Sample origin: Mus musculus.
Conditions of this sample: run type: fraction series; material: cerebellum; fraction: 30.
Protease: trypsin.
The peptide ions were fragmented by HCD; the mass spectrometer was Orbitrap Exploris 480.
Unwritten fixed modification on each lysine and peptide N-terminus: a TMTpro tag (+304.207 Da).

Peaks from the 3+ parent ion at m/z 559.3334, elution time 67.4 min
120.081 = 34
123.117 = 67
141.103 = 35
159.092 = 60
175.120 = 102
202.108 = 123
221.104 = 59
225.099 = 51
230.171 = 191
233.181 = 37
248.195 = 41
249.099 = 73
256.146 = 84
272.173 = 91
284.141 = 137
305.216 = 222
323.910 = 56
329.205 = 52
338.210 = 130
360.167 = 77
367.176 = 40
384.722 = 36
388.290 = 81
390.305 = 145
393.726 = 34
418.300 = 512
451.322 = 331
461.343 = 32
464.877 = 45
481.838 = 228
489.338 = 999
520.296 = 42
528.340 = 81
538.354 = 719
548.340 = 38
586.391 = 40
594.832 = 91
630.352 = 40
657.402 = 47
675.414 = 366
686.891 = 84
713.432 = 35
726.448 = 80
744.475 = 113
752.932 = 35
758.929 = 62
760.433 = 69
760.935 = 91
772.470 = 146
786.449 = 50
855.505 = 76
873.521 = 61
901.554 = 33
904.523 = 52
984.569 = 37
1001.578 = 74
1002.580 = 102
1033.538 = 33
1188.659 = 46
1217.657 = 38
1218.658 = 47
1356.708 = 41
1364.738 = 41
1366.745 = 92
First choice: IAPWTQHSK (confidence 99%)
Modifications: only the fixed ones; Elemental formula: C65[13C]14H124N16[15N]4O19; Cleavages seen: 8 of 8; Protein match: Polyphosphoinositide phosphatase (Fig4, Q91WF7); Protein positions: 560-568; Order taken from the database: none
What each peak is: 159.09 is immonium W, 225.10 is internal HS, 256.15 is internal PW-CO, 284.14 is internal PW, 305.22 is whole tag, 329.21 is y3-H2O++, 338.21 is y3++, 367.18 is internal TQH, 390.31 is a1+, 393.73 is y4-NH3++, 418.30 is b1+, 451.32 is y1+, 461.34 is a2+, 489.34 is b2+, 538.35 is y2+, 586.39 is b3+, 657.40 is y3-H2O+, 675.41 is y3+, 744.48 is a4+, 772.47 is b4+, 786.45 is y4-NH3+, 855.51 is b5-H2O+, 873.52 is b5+, 904.52 is y5+, 1001.58 is b6+